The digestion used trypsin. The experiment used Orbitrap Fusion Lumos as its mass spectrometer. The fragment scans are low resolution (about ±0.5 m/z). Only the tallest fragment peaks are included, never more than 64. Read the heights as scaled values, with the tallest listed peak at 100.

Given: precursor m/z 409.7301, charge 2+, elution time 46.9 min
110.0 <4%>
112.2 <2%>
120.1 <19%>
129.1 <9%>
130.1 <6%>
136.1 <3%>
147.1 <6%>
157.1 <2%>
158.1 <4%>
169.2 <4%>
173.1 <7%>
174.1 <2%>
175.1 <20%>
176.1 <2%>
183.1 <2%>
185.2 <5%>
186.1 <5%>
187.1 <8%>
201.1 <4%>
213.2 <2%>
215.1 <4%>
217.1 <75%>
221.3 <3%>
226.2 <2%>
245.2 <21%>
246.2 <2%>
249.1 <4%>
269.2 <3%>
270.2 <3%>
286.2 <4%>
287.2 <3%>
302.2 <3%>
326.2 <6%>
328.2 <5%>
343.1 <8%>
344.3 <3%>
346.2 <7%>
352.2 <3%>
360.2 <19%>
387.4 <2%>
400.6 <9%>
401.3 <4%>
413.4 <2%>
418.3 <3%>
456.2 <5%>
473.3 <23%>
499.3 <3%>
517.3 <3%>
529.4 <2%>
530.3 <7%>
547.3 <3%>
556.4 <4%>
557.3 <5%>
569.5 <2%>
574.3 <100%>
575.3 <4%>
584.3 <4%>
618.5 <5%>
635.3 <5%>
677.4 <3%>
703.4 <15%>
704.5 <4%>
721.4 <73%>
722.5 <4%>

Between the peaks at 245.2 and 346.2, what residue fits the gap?
A residue mass of 101.0, that of threonine (T), matches the observed gap of 101.0.

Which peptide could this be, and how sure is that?
PFTLGQR (high)

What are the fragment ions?
imm F = 120.1, y1-NH3 = 158.1, y1 = 175.1, a2 = 217.1, b2 = 245.2, y2-NH3 = 286.2, b3-H2O = 328.2, b3 = 346.2, y3 = 360.2, precursor-H2O++ = 400.6, y4-NH3 = 456.2, y4 = 473.3, y5-H2O = 556.4, y5-NH3 = 557.3, y5 = 574.3, y5 isotope = 575.3, y6-H2O = 703.4, y6 = 721.4, y6 isotope = 722.5

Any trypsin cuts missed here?
None were missed.

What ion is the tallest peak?
m/z 574.3 corresponds to y5, i.e. the last 5 residues (TLGQR), charge 1+.